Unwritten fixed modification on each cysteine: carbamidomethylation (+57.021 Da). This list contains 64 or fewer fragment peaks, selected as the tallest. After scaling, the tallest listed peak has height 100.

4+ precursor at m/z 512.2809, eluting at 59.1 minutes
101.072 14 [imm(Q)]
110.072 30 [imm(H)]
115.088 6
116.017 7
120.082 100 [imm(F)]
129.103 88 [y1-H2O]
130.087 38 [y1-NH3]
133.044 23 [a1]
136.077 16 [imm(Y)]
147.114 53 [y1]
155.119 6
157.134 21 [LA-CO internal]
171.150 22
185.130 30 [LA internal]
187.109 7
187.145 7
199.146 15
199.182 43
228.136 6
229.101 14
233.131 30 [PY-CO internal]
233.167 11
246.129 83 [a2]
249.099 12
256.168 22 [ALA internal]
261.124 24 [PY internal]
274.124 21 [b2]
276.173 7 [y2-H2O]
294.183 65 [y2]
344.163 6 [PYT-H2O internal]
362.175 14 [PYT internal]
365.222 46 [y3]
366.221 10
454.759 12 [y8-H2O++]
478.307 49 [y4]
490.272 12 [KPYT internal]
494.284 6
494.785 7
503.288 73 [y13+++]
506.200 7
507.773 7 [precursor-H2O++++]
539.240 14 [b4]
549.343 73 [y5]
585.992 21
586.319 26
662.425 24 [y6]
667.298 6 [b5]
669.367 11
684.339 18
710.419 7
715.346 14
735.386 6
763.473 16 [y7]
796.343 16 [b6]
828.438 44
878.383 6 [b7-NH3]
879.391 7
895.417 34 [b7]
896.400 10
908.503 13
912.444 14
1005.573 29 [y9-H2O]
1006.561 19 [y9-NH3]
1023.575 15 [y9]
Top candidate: CLQHQEVKPYTLALAFK
Confidence: 99%
Other contenders: nothing close
PTMs: only the fixed ones
Formula: C94H148N24O25S
Calculated mass: 2045.0768 Da
Error: +8.6 ppm
Matched intensity: 75%
Backbone bonds with an ion: 13 of 16
Observed mass: 2045.094 Da

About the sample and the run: The sample comes from Homo sapiens. Recorded for this sample: extract: whole proteome; method: triplex SILAC (light/medium/heavy), basic reversed-phase fractionation, Q Exactive; silac mix: light DMSO, medium lenalidomide 1 uM, heavy lenalidomide 10 uM; fraction: 20. Proteins were digested with trypsin. Fragmentation type: HCD.